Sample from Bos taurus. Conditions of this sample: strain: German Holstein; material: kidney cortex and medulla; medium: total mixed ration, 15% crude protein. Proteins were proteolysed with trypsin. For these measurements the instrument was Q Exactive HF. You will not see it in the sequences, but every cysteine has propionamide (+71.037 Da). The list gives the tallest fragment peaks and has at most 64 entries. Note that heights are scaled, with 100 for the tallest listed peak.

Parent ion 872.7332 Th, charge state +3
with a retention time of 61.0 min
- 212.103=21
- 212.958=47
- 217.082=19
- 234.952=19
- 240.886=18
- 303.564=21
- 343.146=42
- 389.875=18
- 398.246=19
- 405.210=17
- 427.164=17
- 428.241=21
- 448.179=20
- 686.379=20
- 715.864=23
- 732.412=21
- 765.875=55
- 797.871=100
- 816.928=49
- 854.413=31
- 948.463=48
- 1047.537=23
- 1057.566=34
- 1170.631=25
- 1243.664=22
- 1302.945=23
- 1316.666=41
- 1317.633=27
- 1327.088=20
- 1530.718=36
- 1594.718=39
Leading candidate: NPMTNYSTIPTAVM[Oxidation]DHSISAFM[Oxidation]R
Estimated probability: 60%
Runners-up: none of these - 40%
Interpreted peaks: b2 = 212.103, b3 = 343.146, y7-H2O++ = 405.210, b4-NH3 = 427.164, y14-CH4SO++ = 765.875, y14++ = 797.871, y15++ = 854.413, y17++ = 948.463, y14 = 1594.718